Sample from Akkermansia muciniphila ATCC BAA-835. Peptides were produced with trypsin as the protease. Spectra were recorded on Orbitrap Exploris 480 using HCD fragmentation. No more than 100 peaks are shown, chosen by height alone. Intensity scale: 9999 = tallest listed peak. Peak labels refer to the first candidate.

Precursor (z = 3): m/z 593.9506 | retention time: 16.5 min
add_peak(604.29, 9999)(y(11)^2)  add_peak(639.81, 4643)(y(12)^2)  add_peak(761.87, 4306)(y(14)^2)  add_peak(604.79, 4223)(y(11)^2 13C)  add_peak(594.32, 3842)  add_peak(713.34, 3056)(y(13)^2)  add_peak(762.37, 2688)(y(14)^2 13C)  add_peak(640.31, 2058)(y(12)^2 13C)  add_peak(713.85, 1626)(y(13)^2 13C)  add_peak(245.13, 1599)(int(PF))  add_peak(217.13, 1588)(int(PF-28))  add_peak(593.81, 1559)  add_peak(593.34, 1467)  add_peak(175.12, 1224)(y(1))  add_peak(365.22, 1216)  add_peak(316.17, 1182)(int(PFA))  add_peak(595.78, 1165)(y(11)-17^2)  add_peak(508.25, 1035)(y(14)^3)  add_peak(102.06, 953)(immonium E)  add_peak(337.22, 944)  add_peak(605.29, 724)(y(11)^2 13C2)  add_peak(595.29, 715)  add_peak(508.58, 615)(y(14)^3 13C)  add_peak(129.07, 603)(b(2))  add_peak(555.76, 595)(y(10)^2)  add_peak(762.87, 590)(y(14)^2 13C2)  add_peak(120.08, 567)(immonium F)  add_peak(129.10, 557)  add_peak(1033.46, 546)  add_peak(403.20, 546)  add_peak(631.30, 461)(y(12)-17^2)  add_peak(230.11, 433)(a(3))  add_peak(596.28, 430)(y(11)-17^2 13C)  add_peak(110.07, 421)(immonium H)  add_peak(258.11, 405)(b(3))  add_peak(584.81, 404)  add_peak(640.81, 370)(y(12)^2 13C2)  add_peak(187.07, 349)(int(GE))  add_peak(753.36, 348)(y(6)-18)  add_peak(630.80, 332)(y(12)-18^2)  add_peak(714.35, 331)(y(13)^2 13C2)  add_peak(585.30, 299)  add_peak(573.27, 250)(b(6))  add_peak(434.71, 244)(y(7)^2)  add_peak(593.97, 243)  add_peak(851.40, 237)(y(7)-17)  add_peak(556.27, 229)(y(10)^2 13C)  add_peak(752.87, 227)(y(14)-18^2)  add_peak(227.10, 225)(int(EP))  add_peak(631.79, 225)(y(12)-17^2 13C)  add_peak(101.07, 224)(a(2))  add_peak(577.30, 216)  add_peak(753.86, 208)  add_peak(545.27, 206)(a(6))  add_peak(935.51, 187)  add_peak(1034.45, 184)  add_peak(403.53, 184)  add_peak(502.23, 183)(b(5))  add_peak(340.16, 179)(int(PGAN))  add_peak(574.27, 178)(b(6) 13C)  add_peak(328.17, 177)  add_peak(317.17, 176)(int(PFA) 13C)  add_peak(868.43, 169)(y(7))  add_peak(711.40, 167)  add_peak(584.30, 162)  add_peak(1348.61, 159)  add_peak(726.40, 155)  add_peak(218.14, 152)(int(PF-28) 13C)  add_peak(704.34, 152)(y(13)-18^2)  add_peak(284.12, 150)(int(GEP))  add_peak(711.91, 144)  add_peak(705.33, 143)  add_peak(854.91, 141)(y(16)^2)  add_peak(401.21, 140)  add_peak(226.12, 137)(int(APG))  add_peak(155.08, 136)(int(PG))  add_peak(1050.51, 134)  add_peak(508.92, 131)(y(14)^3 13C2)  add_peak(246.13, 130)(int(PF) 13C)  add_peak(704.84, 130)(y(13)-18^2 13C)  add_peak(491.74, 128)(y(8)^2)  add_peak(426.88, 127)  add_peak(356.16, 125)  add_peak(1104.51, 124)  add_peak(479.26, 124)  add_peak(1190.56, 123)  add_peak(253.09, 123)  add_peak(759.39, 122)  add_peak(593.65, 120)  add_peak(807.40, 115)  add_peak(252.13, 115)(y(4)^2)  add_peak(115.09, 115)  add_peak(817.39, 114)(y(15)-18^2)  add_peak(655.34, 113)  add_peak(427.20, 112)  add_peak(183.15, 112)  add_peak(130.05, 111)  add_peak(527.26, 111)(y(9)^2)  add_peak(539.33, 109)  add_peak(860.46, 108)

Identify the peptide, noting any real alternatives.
{"AGEPFAPGANPMHGRDR": "almost certain, 99%"}